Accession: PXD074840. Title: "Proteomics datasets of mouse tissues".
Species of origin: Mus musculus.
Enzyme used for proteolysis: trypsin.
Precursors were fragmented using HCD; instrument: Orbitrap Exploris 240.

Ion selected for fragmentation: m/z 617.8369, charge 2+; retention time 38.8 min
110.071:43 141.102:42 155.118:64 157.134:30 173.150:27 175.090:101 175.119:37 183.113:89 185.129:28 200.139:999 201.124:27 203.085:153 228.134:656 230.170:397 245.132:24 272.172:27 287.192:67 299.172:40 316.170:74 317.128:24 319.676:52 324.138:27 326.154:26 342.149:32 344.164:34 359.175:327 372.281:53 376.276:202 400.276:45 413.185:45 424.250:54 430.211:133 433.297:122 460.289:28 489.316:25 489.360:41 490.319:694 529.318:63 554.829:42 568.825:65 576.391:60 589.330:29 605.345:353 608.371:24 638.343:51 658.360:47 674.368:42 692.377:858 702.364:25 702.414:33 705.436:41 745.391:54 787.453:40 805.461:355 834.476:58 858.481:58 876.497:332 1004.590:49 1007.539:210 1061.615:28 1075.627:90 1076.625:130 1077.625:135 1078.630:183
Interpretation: NIMALSDGGK[TMT6plex] (confidence 0.99)
Mods: a TMT 6/10/11-plex tag on K10; Chemical formula: C49[13C]4H92N13[15N]O17S; Monoisotopic mass: 1233.6590 Da; Precursor mass error: +0.2 ppm; Protein match: Calbindin (Calb1, P12658); Protein's organism: Mus musculus; Stretches of unproven order: N1-I2
Explained peaks:
110.071 43 n/a
141.102 42 n/a
155.118 64 n/a
157.134 30 internal AL-CO
173.150 27 n/a
175.090 101 internal MA-CO
175.119 37 n/a
183.113 89 internal LS-H2O
185.129 28 internal AL
200.139 999 a(2)
201.124 27 internal LS
203.085 153 internal MA
228.134 656 b(2)
230.170 397 intact tag
245.132 24 internal IM
272.172 27 n/a
287.192 67 n/a
299.172 40 n/a
316.170 74 internal IMA
317.128 24 n/a
319.676 52 n/a
324.138 27 n/a
326.154 26 n/a
342.149 32 b(3)-NH3
344.164 34 n/a
359.175 327 b(3)
372.281 53 n/a
376.276 202 y(1)
400.276 45 n/a
413.185 45 b(4)-NH3
424.250 54 n/a
430.211 133 b(4)
433.297 122 y(2)
460.289 28 n/a
489.316 25 n/a
489.360 41 n/a
490.319 694 y(3)
529.318 63 n/a
554.829 42 n/a
568.825 65 n/a
576.391 60 n/a
589.330 29 n/a
605.345 353 y(4)
608.371 24 n/a
638.343 51 n/a
658.360 47 n/a
674.368 42 y(5)-H2O
692.377 858 y(5)
702.364 25 n/a
702.414 33 n/a
705.436 41 n/a
745.391 54 n/a
787.453 40 y(6)-H2O
805.461 355 y(6)
834.476 58 n/a
858.481 58 y(7)-H2O
876.497 332 y(7)
1004.590 49 n/a
1007.539 210 y(8)
1061.615 28 n/a
1075.627 90 n/a
1076.625 130 n/a
1077.625 135 n/a
1078.630 183 n/a